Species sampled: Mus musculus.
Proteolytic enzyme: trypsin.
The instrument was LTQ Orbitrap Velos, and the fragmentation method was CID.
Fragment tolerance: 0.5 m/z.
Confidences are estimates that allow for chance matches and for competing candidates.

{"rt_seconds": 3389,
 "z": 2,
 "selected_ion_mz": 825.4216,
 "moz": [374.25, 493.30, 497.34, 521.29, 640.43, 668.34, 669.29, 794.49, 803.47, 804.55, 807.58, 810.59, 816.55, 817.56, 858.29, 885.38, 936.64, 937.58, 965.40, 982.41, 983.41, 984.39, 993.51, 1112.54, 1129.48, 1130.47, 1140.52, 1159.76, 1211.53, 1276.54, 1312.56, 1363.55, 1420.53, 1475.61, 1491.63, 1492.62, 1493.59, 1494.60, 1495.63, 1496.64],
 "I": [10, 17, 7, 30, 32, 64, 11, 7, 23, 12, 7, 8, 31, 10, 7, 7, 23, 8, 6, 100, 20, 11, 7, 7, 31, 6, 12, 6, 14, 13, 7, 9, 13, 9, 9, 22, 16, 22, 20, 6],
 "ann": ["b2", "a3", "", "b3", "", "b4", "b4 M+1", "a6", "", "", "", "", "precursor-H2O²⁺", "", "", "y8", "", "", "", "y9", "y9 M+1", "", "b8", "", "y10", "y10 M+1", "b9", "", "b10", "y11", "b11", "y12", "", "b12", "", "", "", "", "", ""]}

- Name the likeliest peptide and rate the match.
  (tmt)-GSFFPGNGFATYR
P(correct): 0.99

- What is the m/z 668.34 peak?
  The m/z 668.34 peak is b4, meaning the first 4 residues (GSFF), charge 1+.